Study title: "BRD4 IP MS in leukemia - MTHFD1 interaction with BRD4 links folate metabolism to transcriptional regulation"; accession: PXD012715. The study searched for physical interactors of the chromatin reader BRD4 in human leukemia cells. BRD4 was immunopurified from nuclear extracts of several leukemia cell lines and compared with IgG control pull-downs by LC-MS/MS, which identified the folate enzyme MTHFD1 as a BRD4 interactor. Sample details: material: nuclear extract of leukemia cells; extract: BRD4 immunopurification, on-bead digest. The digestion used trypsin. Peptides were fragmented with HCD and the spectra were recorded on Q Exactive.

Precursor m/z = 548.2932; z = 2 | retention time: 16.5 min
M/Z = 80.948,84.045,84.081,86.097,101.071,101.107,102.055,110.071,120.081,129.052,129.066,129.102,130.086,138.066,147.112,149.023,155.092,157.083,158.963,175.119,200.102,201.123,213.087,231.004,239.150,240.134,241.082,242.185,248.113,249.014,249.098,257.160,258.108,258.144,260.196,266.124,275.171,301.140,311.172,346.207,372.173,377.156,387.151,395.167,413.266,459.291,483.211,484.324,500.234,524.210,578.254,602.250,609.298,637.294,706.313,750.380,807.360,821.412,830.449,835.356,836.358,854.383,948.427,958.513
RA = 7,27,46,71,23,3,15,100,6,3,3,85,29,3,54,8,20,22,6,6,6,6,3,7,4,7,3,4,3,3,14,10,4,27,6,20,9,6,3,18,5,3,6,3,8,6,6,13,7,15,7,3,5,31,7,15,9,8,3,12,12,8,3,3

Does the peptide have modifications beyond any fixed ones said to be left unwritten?
No.

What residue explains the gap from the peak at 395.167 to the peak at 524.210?
The gap equals 129.043 and corresponds to glutamate (E), which has a residue mass of 129.043.

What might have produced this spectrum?
  HQEELIAQK (near certain, 99%)

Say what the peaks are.
84.045 immonium E-H2O, 84.081 immonium K-NH3, 86.097 immonium L/I, 101.071 immonium Q, 101.107 immonium K, 102.055 immonium E, 110.071 immonium H, 129.102 y1-H2O, 130.086 y1-NH3, 147.112 y1, 200.102 int(AQ), 248.113 b2-H2O, 249.098 b2-NH3, 257.160 y2-H2O, 258.108 int(QE), 258.144 y2-NH3, 266.124 b2, 275.171 y2, 346.207 y3, 372.173 int(EEL), 377.156 b3-H2O, 387.151 int(QEE), 395.167 b3, 459.291 y4, 500.234 int(QEEL), 524.210 b4, 609.298 a5, 637.294 b5, 750.380 b6, 821.412 b7, 958.513 y8

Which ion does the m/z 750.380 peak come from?
The annotation at m/z 750.380 is b6, which stands for the first 6 residues (HQEELI), charge 1+.

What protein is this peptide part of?
SURP and G-patch domain-containing protein 1 (SUGP1, Q8IWZ8), residues 34 to 42.

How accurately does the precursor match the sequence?
Using the theoretical m/z of 548.2933, one obtains an error of -0.2 ppm.

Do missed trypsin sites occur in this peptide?
The peptide contains none.